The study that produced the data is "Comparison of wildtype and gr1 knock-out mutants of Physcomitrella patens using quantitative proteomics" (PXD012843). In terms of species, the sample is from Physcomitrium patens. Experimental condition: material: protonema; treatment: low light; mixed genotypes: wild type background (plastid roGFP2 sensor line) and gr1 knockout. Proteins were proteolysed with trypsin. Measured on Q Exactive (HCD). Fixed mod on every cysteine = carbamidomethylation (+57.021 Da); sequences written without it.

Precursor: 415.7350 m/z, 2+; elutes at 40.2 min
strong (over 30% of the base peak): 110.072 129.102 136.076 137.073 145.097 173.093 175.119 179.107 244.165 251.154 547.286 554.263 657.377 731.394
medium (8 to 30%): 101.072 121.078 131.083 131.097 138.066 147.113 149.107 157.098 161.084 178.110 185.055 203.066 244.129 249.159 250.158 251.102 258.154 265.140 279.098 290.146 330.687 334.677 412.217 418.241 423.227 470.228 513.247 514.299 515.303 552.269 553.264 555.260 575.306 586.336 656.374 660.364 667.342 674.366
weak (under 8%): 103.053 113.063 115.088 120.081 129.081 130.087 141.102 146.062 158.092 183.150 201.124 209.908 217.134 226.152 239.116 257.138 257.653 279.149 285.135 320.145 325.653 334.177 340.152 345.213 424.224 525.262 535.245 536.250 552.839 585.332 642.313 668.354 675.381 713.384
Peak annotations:
147.11 y1
244.17 y2
345.21 y3
575.31 y5
674.37 y6
731.39 y7
157.10 b2
130.09 y1-NH3
279.15 y5-H2O²⁺
713.38 y7-H2O
129.10 a2
Ranked matches: {"VGVTETPK": "90%"}
Modified residues: none
Calculated monoisotopic mass: 829.4545 Da
Mass error: +1.1 ppm
Matched intensity: 12%
Backbone bonds with an ion: 6 of 7
Measured neutral mass: 829.455 Da